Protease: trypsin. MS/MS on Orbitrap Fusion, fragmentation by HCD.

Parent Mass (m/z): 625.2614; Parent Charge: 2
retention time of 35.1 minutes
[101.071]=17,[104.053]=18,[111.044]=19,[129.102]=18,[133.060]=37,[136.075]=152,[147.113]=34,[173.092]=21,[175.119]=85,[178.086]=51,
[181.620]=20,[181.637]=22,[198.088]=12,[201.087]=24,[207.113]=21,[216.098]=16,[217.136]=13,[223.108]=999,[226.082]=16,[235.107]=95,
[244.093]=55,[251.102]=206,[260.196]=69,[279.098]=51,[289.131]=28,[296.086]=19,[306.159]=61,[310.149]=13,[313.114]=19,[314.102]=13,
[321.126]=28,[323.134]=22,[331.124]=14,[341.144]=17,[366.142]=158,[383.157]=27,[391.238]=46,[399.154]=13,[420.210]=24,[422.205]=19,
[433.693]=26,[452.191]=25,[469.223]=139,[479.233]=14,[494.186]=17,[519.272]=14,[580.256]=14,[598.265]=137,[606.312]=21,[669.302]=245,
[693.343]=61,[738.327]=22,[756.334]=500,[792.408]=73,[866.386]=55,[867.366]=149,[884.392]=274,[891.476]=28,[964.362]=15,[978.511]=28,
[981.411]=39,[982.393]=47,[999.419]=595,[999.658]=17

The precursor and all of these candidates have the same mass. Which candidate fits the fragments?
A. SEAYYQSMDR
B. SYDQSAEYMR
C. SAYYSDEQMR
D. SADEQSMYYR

Candidate B.

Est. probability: 99%
Fragment annotation: 175.12 y1+; 306.16 y2+; 469.22 y3+; 598.27 y4+; 669.30 y5+; 756.33 y6+; 884.39 y7+; 999.42 y8+; 251.10 b2+; 494.19 b4+; 289.13 y2-NH3+; 452.19 y3-NH3+; 580.26 y4-H2O+; 738.33 y6-H2O+; 866.39 y7-H2O+; 867.37 y7-NH3+; 433.69 y7-H2O++; 981.41 y8-H2O+; 982.39 y8-NH3+; 223.11 a2+; 173.09 internal AE-CO; 198.09 internal QS-H2O; 201.09 internal AE; 216.10 internal QS; 244.09 internal DQ; 279.10 internal YD; 313.11 internal DQS-H2O; 331.12 internal DQS; 101.07 imm Q; 104.05 imm M; 136.08 imm Y